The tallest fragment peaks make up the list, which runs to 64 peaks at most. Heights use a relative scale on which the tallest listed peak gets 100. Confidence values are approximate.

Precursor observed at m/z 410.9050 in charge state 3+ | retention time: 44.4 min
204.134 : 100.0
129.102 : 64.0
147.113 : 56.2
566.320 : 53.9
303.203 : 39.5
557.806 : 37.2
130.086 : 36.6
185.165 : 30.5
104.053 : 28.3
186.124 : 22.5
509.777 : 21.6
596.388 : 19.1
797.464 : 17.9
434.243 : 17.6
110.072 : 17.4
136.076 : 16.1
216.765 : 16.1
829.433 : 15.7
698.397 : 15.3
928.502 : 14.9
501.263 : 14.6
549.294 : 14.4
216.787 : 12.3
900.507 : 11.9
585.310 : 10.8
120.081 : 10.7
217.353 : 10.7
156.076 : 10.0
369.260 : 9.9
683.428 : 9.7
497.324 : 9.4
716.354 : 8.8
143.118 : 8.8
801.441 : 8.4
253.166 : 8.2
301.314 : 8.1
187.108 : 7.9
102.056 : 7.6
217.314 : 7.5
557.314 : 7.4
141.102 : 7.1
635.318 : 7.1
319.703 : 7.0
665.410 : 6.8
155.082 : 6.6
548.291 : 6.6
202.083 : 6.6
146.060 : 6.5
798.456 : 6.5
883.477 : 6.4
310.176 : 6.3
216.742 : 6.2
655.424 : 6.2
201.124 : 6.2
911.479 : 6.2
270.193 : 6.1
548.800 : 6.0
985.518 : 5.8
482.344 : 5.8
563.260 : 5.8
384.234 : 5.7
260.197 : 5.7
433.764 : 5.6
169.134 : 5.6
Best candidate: VLRLNSNMVGK (prob. 0.99)
Mods: none | Formula: C52H95N17O15S | Mass error: +1.4 ppm | Explained intensity: 67% | Backbone bonds with an ion: 10 of 10 | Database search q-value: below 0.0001 | Source protein: Gamma-aminobutyric acid receptor subunit gamma-2 (Gabrg2, P22723) | Protein's organism: Mus musculus
Peak identities: 204.134 = y2 | 129.102 = y1-H2O | 147.113 = y1 | 566.320 = y10^2 | 303.203 = y3 | 557.806 = y10-NH3^2 | 130.086 = y1-NH3 | 185.165 = a2 | 104.053 = immonium M | 186.124 = y2-H2O | 509.777 = y9^2 | 596.388 = b5 | 797.464 = b7 | 434.243 = y4 | 928.502 = b8 | 501.263 = y9-NH3^2 | 900.507 = a8 | 369.260 = b3 | 187.108 = y2-NH3 | 557.314 = y10-H2O^2 | 635.318 = y6 | 665.410 = b6-H2O | 548.291 = y5 | 202.083 = int(NS) | 911.479 = b8-NH3 | 270.193 = int(LR) | 482.344 = b4 | 384.234 = int(RLN)

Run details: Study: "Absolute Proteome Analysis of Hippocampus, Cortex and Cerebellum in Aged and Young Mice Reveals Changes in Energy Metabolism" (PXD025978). Sampled organism(s): Mus musculus. Sample conditions: strain: C57BL/10J; extract: SDS lysate, MED FASP LysC and trypsin digest. The peptides result from digestion with trypsin. Fragmentation: HCD; instrument: Q Exactive HF.